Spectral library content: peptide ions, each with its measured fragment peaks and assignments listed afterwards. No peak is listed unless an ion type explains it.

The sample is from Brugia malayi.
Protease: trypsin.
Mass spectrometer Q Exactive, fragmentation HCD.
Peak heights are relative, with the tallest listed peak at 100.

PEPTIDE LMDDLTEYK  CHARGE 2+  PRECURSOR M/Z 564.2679
102.055 12 immonium E
104.053 33 immonium M
129.102 52 y(1)-H2O
130.086 34 y(1)-NH3
136.075 55 immonium Y
147.112 41 y(1)
217.136 95 a(2)
245.131 16 b(2)
310.175 47 y(2)
344.144 12 DDL internal
362.101 18 MDD internal
421.207 20 y(3)-H2O
439.217 10 y(3)
540.265 19 y(4)
653.349 12 y(5)
768.375 13 y(6)
883.402 100 y(7)
1014.442 28 y(8)
Reliability: near certain

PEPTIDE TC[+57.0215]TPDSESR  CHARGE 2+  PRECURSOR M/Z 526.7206
102.055 9 immonium E
112.087 14 immonium R-NH3
133.043 8 immonium C(cam)
158.093 30 y(1)-NH3
175.119 52 y(1)
234.091 15 a(2)
245.125 12 y(2)-NH3
262.086 39 b(2)
262.151 48 y(2)
345.657 12 y(6)++
363.133 10 b(3)
387.175 18 y(7)-H2O++
460.216 8 y(4)-H2O
478.226 53 y(4)
517.714 11 prec-H2O++
593.254 16 y(5)
690.306 100 y(6)
791.354 54 y(7)
Reliability: near certain